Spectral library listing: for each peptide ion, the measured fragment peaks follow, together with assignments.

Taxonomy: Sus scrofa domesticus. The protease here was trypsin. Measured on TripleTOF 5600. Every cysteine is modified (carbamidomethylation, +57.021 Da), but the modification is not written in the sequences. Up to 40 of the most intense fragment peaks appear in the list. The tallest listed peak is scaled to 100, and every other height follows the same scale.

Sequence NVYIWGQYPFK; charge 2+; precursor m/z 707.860
[120.08] 3 "imm(F)"; [127.09] 3; [136.08] 9 "imm(Y)"; [159.09] 4 "imm(W)"; [169.10] 5; [186.12] 30 "a_2"
[187.14] 3; [214.12] 31 "b_2"; [217.13] 9; [249.16] 11; [294.18] 7 "y_2"; [304.17] 3
[318.15] 3; [349.16] 3; [359.17] 3 "b_3-18"; [360.15] 2 "b_3-17"; [372.16] 9 "int WGQ"; [377.18] 42 "b_3"
[391.23] 40 "y_3"; [408.18] 3; [445.21] 3; [490.26] 6 "b_4"; [507.23] 4; [554.30] 16 "y_4"
[620.30] 3; [625.30] 3; [648.32] 3; [665.32] 3; [676.35] 3 "b_5"; [739.38] 39 "y_6"
[783.38] 5; [811.39] 4; [890.43] 2; [908.42] 4 "y_7-17"; [925.46] 100 "y_7"; [1038.53] 43 "y_8"
[1184.57] 4 "y_9-17"; [1201.60] 89 "y_9"; [1202.62] 10; [1310.65] 4
P(correct): 99%